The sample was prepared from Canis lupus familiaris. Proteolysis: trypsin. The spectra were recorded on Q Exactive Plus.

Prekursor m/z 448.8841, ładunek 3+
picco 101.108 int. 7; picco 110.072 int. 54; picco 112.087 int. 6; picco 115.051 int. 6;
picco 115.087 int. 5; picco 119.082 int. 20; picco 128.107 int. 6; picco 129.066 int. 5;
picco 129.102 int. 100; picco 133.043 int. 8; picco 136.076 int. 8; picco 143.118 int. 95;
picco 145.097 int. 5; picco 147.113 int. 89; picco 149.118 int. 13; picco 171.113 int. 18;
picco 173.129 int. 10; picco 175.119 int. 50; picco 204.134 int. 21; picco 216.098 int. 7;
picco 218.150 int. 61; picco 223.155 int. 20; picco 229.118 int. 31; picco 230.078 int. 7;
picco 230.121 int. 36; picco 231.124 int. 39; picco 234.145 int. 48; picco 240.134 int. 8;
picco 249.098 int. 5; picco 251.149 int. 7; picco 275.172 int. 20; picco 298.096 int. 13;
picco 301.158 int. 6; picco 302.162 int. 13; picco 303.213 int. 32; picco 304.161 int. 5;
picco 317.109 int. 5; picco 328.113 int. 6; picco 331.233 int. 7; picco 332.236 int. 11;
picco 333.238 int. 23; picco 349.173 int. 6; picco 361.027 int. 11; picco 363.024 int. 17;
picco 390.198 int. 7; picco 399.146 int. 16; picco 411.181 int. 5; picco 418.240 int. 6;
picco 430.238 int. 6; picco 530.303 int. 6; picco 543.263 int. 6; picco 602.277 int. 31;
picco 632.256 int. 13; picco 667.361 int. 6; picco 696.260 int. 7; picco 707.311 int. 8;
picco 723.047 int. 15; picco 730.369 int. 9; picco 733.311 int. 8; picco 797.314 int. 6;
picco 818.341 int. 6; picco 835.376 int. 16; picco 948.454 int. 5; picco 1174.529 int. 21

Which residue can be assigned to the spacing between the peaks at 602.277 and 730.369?
For a gap of 128.092, the match is lysine (K), with residue mass 128.095.

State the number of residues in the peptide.
Its length is 14 residues.

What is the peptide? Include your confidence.
AVGGDSQKPDDAGK [near certain]

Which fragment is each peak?
101.108: imm K, 129.102: y1-H2O, 143.118: a2, 147.113: y1, 171.113: b2, 204.134: y2, 230.078: int GGD, 275.172: y3, 317.109: int GGDS, 328.113: int PDD, 390.198: y4, 602.277: y6, 730.369: y7, 1174.529: y12
Probably co-isolated: TC(cam)HIQEC(cam)DKR/3 at m/z 449.54, with 175.119: y1, 303.213: y2, 399.146: b3, 418.240: y3, 707.311: y5, 835.376: y6, 948.454: y7